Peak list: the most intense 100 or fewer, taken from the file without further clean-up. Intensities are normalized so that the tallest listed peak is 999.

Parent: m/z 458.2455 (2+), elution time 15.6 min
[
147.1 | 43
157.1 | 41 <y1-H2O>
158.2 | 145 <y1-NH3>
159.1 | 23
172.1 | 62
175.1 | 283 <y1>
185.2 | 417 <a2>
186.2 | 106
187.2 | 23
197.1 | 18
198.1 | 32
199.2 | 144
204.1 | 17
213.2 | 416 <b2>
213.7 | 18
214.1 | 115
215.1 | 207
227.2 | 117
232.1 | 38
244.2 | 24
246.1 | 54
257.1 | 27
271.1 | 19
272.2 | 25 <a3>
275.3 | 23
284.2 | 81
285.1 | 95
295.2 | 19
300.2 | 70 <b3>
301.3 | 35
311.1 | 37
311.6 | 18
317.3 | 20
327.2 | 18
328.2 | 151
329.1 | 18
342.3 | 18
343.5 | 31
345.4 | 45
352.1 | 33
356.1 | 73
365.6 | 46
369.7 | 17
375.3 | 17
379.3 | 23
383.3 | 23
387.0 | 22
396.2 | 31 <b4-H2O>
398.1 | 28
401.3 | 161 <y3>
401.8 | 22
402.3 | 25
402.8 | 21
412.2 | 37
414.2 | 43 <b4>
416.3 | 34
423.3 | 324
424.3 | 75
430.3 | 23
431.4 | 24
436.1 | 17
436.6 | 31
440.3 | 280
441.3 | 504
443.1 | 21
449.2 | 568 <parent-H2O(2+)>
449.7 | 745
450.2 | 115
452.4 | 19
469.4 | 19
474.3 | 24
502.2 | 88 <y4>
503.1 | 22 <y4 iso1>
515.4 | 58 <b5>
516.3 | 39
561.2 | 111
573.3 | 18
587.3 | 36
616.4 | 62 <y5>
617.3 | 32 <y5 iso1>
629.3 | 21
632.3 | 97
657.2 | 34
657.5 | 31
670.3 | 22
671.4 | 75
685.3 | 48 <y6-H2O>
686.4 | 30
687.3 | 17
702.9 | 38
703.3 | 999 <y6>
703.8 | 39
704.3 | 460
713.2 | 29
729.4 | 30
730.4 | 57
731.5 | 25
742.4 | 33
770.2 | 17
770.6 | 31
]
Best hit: LVSNTPER
How sure: 0.99
Next best: none in contention
Precursor mass error: -6.2 ppm
Matched intensity: 38%
Bond coverage: 5 of 7
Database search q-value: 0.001
Measured neutral mass: 914.476 Da
Order not fixed by the main ion series: L1-V2, P6-E7

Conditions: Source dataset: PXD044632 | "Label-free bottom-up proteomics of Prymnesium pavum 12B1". The sample comes from Prymnesium parvum. Bottom-up label-free proteomics of the haptophyte alga Prymnesium parvum strain 12B1, aimed at finding tryptic peptides that confirm expression of the putative giant PKZILLA polyketide synthase proteins. One cell pellet was digested and injected three times as technical replicates. Sample conditions: strain: 12B1; material: lyophilized cell pellet; extract: tryptic peptides (urea/SDS lysate). The digesting enzyme was trypsin. Instrument used: Orbitrap Fusion. Fragmentation used: CID. Low-resolution MS/MS; allow 0.5 m/z on fragment masses.